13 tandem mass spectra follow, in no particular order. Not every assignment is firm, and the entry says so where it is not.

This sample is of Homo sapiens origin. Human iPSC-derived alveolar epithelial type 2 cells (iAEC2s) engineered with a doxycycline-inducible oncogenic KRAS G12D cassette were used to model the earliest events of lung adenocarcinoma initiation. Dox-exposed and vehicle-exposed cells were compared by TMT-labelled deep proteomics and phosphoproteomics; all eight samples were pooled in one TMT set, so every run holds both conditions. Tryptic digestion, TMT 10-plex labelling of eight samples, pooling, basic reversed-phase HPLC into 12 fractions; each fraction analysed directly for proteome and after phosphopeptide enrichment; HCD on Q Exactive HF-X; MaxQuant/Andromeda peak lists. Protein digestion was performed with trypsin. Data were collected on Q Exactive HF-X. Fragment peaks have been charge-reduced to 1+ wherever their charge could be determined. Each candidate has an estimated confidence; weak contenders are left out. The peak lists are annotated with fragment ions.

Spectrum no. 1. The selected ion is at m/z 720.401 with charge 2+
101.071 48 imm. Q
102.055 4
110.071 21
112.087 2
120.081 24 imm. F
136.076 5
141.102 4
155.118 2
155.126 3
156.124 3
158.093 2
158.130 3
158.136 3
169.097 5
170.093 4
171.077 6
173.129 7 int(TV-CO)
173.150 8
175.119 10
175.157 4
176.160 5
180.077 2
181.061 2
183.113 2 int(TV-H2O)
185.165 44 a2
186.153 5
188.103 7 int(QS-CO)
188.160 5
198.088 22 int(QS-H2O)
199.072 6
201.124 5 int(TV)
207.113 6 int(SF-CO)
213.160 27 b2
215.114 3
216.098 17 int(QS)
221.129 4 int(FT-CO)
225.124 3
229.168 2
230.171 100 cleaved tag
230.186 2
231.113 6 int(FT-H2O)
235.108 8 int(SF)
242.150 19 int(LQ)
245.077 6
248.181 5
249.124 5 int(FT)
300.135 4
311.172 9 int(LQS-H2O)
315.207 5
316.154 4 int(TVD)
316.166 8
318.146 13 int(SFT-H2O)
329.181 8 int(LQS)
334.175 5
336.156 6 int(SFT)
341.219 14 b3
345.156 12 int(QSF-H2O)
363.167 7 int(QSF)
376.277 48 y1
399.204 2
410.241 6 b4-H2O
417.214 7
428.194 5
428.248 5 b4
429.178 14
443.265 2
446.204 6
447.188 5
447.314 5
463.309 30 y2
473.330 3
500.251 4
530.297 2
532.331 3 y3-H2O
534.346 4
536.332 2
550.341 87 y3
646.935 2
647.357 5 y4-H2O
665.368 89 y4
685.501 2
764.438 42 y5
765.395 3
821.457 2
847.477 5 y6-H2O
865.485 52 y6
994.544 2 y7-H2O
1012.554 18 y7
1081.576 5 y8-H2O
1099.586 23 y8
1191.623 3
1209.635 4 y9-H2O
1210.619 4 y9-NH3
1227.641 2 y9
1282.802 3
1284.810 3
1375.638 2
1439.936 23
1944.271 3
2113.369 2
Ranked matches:
#1 VLQSFTVDSSK(tmt), 99%
Molecular formula: C61[13C]4H107N14[15N]O21; Protein's organism: Homo sapiens; Measured neutral mass: 1438.787 Da

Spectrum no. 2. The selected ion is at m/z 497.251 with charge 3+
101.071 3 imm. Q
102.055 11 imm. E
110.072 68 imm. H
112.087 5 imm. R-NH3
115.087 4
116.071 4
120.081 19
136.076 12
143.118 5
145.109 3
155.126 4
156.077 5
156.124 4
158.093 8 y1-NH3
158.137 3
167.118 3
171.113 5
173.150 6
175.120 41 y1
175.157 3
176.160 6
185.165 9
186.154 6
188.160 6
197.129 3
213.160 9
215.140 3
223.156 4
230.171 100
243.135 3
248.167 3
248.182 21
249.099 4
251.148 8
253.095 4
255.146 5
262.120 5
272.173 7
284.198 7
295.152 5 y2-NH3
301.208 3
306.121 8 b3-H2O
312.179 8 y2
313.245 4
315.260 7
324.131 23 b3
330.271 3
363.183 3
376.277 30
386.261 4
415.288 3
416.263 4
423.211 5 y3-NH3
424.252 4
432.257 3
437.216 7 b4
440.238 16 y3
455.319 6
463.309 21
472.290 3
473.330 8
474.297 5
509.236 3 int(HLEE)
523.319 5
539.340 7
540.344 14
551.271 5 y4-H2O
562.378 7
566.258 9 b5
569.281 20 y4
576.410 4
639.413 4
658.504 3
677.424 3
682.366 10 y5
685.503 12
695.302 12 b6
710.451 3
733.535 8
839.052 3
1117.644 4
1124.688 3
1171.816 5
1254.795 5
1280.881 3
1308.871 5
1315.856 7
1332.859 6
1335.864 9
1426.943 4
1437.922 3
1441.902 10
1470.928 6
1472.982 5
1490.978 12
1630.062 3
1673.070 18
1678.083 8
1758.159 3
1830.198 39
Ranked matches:
#1 ADHLEELLEQHR, 99%
Molecular formula: C63H100N20O22; Protein's organism: Homo sapiens; Measured neutral mass: 1488.731 Da

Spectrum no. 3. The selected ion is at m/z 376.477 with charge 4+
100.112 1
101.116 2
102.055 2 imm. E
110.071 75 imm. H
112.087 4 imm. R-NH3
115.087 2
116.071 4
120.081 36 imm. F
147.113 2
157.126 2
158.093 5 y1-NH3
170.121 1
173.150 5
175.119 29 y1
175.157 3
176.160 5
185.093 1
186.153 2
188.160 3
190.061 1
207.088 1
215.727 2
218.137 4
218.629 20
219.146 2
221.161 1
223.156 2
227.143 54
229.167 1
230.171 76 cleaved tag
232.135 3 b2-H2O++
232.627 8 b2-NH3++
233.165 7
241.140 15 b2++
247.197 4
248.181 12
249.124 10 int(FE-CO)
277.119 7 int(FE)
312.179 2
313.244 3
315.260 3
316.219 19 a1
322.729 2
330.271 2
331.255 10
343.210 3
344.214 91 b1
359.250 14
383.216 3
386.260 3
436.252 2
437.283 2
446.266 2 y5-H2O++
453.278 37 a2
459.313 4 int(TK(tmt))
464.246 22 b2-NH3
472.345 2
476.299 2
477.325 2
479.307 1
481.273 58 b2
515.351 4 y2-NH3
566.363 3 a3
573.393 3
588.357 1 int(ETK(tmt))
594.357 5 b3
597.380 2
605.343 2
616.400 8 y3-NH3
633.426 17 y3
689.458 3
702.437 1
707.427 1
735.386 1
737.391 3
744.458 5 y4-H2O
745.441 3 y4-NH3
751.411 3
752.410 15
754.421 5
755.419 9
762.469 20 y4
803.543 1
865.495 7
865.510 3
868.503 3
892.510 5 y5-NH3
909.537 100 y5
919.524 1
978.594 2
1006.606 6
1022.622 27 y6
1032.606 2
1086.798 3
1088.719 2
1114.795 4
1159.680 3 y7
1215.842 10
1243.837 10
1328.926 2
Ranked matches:
#1 (tmt)-NHLFETK(tmt)R, 99%
Molecular formula: C62[13C]8H113N17[15N]2O17; Protein's organism: Homo sapiens; Measured neutral mass: 1501.879 Da; Specificity: one end was not made by the enzyme

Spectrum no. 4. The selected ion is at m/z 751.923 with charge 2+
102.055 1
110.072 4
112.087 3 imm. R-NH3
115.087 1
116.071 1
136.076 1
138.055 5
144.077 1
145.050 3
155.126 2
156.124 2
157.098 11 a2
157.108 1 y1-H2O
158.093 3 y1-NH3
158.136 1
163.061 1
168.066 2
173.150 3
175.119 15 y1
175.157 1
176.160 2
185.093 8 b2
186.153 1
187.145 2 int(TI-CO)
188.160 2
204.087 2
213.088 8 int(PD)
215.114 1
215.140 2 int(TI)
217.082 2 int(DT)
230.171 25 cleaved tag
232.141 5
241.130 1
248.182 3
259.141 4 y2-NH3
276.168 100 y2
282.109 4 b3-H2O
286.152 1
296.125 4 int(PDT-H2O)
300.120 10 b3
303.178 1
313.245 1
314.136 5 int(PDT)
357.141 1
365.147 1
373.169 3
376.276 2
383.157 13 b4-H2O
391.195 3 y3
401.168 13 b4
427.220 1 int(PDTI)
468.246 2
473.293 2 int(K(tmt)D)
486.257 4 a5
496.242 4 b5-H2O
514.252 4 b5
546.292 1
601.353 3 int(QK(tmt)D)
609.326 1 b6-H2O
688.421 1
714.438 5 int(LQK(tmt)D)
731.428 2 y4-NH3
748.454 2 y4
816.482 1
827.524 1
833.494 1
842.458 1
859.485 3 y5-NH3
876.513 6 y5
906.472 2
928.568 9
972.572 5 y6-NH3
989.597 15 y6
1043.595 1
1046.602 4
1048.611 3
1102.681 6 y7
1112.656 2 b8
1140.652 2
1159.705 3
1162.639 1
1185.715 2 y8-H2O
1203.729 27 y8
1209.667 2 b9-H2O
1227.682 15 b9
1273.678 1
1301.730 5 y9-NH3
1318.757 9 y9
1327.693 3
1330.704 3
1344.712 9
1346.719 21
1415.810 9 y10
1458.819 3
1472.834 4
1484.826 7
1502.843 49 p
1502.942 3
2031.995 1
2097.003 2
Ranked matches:
#1 SPDTILQK(tmt)DTR, 99%
Molecular formula: C61[13C]4H112N17[15N]O22; Protein's organism: Homo sapiens; Measured neutral mass: 1501.831 Da

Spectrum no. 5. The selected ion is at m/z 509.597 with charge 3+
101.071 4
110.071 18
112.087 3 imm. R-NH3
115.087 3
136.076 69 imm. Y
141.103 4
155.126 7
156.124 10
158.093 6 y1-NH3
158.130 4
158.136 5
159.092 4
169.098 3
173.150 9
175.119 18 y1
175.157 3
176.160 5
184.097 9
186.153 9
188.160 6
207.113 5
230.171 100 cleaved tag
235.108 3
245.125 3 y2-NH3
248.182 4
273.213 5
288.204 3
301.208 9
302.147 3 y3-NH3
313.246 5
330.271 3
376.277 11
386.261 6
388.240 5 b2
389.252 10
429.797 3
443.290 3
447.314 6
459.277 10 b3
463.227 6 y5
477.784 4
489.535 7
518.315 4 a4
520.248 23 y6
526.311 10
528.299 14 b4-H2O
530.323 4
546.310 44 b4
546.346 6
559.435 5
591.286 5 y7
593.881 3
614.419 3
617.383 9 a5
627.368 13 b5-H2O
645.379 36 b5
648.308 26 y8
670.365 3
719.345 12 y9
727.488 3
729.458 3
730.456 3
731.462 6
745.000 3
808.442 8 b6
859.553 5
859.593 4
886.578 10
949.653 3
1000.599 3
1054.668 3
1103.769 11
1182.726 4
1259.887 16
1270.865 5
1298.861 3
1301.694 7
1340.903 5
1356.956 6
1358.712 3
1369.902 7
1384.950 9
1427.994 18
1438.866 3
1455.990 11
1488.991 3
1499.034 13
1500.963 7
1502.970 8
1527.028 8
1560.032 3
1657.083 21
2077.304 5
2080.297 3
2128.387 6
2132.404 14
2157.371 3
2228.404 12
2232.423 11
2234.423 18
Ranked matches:
#1 (tmt)-SAASVYAGAGGSGSR, 99%
Molecular formula: C60[13C]4H104N19[15N]O23; Protein's organism: Homo sapiens; Measured neutral mass: 1525.769 Da; Specificity: one end was not made by the enzyme

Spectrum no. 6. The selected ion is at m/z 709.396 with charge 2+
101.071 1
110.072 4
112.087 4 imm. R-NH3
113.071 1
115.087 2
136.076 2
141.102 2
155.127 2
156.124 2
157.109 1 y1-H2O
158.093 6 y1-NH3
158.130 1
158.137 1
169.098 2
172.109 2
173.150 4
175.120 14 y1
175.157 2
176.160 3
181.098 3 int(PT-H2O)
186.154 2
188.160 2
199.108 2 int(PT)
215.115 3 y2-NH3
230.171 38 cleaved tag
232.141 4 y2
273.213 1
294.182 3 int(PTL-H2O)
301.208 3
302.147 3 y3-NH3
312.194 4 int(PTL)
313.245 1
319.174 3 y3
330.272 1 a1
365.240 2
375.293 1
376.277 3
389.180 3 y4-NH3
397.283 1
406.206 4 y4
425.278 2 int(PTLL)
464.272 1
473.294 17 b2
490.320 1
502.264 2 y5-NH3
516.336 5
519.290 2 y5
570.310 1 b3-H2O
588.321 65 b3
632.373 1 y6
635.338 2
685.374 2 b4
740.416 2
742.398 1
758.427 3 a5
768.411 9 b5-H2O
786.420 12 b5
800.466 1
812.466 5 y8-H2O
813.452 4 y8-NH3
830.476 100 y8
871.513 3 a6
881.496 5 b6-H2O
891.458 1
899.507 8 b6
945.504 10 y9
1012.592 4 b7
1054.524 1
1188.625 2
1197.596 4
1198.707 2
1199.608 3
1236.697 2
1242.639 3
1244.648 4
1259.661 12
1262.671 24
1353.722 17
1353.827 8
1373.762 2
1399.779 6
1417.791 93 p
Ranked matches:
#1 K(tmt)DDPTLLSSGR, 60%
#2 (tmt)-KDDPTLLSSGR, 40%
The peaks do not settle the modification site.
Protein's organism: Homo sapiens; Measured neutral mass: 1416.777 Da

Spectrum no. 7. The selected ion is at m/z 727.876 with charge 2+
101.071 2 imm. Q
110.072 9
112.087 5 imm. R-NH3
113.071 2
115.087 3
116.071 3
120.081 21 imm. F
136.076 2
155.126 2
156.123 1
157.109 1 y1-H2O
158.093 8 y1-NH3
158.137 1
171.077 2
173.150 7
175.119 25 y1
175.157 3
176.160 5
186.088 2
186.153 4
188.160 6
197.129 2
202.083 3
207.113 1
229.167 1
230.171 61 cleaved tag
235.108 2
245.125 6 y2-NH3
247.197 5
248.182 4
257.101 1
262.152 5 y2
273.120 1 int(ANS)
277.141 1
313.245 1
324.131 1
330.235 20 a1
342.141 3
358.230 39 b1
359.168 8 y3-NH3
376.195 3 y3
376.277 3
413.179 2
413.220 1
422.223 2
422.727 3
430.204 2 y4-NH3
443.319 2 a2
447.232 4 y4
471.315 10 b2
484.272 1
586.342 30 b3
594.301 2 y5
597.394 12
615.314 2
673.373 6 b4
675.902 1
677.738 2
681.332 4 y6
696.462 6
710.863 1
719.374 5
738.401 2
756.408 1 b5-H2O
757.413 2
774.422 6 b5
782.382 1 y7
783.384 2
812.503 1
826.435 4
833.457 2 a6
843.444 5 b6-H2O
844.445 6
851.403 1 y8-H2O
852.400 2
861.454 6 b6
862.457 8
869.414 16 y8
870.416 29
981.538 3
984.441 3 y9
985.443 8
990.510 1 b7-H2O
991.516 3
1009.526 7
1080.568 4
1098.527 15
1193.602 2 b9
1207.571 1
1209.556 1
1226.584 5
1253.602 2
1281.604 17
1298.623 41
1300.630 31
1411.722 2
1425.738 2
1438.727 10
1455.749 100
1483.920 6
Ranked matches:
#1 (tmt)-QLDSTSFANSR, 99%
Molecular formula: C58[13C]4H100N17[15N]O22; Protein's organism: Homo sapiens; Measured neutral mass: 1453.737 Da; Specificity: one end was not made by the enzyme

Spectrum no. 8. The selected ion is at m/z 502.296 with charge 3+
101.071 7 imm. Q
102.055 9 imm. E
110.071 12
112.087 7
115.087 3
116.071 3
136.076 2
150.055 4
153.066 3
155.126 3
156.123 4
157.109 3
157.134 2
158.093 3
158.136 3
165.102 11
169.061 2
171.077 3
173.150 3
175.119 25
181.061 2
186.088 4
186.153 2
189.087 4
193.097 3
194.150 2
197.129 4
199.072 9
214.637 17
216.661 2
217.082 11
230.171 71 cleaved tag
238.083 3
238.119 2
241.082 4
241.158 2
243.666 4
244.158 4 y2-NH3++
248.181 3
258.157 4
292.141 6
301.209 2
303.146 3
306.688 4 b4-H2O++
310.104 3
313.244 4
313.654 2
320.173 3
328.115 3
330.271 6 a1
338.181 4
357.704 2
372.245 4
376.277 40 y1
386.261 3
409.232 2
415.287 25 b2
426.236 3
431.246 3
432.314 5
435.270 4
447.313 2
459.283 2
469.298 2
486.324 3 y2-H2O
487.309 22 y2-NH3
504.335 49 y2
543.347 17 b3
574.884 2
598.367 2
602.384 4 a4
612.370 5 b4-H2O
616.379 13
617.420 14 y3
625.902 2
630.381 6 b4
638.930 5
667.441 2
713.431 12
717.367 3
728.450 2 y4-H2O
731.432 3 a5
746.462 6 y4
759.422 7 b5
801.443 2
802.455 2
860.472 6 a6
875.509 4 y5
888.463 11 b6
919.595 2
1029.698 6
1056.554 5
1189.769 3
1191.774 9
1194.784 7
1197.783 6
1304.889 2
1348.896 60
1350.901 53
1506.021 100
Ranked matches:
#1 K(tmt)GQSEEIQK(tmt), 98%
Molecular formula: C59[13C]8H115N15[15N]2O21; Protein's organism: Homo sapiens; Measured neutral mass: 1503.866 Da

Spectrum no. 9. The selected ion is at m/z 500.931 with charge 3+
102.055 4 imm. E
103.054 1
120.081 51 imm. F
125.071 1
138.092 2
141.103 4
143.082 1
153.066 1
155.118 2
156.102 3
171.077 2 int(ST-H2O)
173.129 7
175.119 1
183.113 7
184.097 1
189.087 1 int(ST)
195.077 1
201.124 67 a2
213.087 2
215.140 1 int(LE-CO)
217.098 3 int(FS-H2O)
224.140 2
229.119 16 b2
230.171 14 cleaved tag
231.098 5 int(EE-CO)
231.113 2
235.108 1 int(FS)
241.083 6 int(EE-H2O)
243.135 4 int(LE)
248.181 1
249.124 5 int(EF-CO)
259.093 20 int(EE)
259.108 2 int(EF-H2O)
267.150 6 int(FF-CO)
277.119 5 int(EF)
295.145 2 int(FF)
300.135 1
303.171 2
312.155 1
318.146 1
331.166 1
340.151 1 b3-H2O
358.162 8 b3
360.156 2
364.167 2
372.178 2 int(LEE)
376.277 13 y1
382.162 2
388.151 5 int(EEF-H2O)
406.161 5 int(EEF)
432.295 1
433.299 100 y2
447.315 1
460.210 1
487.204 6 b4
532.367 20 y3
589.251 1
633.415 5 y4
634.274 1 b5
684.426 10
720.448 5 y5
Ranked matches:
#1 DLEEFFSTVGK(tmt), 99%
Molecular formula: C66[13C]4H106N13[15N]O22; Protein's organism: Homo sapiens; Measured neutral mass: 1499.771 Da

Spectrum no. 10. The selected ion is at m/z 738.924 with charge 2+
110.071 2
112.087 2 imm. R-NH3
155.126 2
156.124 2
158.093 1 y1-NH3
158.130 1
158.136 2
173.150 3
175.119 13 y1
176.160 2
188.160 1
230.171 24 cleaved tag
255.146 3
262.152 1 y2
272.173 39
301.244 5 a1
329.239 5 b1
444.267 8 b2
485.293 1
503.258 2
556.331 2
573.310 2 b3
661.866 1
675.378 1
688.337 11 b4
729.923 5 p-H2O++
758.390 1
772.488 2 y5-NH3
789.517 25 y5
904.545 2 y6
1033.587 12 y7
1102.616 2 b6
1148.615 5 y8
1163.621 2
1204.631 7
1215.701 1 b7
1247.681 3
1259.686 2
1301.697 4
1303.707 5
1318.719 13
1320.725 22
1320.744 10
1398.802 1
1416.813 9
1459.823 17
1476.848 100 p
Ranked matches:
#1 (tmt)-VDEN(deam)GK(tmt)ISR, 99%
Molecular formula: C57[13C]8H111N15[15N]2O21; Protein's organism: Homo sapiens; Measured neutral mass: 1475.833 Da

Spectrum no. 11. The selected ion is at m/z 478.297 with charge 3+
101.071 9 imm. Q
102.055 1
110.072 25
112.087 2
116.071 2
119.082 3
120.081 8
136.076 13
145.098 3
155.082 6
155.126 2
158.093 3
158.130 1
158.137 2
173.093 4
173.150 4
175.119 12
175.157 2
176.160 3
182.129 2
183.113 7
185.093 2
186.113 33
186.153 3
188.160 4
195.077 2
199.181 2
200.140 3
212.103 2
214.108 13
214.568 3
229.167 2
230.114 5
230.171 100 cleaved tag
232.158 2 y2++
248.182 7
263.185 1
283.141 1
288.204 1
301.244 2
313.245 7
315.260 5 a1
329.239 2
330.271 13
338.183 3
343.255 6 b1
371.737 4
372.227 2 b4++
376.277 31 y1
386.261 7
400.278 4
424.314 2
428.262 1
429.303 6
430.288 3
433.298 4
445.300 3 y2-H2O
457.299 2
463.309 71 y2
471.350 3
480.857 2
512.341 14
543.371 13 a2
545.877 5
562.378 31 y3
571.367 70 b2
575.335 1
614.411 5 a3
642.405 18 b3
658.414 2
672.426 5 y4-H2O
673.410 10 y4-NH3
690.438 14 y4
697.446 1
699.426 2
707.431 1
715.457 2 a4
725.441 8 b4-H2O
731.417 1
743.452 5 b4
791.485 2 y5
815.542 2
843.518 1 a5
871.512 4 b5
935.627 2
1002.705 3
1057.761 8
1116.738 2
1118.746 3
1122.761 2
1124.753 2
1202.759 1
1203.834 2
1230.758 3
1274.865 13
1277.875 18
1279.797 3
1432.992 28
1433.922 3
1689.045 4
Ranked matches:
#1 (tmt)-LK(succ)ATQVSK(tmt), 90%
Molecular formula: C58[13C]8H115N13[15N]2O19; Measured neutral mass: 1431.869 Da

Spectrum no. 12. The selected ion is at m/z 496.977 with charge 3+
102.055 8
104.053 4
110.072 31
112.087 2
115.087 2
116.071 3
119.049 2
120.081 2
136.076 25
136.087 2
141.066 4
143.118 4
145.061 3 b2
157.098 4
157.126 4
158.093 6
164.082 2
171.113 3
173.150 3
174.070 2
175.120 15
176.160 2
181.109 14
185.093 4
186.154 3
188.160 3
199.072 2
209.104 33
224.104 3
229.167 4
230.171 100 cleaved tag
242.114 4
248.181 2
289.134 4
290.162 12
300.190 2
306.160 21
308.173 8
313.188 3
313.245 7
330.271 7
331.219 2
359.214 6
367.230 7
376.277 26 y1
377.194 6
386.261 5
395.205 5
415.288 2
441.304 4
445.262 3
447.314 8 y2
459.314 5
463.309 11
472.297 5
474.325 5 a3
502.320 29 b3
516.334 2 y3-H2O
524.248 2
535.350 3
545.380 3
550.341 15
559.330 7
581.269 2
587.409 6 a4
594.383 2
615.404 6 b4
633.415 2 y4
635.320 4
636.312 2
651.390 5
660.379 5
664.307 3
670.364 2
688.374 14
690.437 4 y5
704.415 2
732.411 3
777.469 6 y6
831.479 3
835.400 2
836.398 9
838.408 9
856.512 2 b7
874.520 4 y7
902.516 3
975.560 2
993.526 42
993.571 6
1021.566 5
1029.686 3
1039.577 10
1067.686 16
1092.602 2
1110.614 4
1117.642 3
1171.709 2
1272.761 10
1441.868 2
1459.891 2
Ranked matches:
#1 SGK(tmt)LPSGVSAK(tmt), 90%
Molecular formula: C60[13C]8H119N15[15N]2O19; Protein's organism: Homo sapiens; Measured neutral mass: 1487.909 Da

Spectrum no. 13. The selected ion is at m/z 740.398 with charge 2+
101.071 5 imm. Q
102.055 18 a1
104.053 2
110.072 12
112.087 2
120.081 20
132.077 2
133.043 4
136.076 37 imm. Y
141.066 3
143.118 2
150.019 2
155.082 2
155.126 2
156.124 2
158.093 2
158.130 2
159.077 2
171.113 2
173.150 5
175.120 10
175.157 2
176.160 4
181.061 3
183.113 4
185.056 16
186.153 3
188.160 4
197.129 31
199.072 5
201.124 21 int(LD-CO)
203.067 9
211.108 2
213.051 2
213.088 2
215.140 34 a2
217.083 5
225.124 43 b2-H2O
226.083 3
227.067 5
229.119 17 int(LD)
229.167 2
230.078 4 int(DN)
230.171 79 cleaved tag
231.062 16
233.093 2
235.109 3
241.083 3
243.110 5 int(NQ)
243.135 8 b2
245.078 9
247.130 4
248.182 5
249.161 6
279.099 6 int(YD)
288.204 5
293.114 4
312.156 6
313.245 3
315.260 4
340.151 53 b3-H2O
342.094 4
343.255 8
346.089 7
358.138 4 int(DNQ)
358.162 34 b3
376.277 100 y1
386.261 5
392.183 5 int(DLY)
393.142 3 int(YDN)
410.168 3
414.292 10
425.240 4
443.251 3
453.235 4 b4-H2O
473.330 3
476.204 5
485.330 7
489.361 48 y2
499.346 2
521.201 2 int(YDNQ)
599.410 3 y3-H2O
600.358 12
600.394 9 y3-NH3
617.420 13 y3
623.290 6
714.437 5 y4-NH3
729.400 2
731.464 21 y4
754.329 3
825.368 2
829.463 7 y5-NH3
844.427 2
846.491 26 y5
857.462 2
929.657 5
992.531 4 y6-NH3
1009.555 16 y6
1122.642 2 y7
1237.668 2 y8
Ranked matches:
#1 ELDLYDNQIK(tmt), 99%
Molecular formula: C63[13C]4H107N14[15N]O22; Protein's organism: Homo sapiens; Measured neutral mass: 1478.781 Da